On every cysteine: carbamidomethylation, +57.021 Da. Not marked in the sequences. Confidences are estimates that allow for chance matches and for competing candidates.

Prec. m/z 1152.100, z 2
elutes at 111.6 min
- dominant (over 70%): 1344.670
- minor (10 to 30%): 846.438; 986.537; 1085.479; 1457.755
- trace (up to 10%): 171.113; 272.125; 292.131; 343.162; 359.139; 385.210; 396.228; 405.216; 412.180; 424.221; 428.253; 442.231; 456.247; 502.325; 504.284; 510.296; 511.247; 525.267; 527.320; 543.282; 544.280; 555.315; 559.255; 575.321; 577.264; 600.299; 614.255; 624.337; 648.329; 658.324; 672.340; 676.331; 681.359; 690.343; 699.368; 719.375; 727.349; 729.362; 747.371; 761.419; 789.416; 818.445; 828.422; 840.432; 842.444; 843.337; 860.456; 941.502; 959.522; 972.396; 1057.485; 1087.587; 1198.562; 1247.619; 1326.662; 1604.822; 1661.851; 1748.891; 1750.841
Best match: VAVGDLSGFIPCTPAGCVELIK (prob. 90%)
Modifications: only the fixed ones; Formula: C102H167N25O31S2; Order taken from the database: V1-A2, V3-D5, P14-A15, C17-V18, E19-K22
Explained peaks: 171.113 (b2), 272.125 (int VGD), 292.131 (int SGF), 343.162 (int AVGD), 359.139 (int PCT), 385.210 (int VGDL), 405.216 (int LSGF), 424.221 (b5-H2O), 442.231 (b5), 502.325 (y4), 527.320 (a6), 555.315 (b6), 624.337 (b7-H2O), 681.359 (b8-H2O), 699.368 (b8), 761.419 (y6), 818.445 (y7), 828.422 (b9-H2O), 846.438 (b9), 959.522 (b10), 986.537 (y9), 1087.587 (y10), 1247.619 (y11), 1326.662 (y12-H2O), 1344.670 (y12), 1457.755 (y13), 1604.822 (y14), 1661.851 (y15), 1748.891 (y16)

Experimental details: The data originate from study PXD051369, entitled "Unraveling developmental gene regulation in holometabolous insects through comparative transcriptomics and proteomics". The sample comes from Bombyx mori. The sample: material: whole animal; time: pupa, day 3 post-pupation; stage: pupa. Digested with trypsin. Acquisition details: instrument Orbitrap Exploris 480, fragmentation HCD.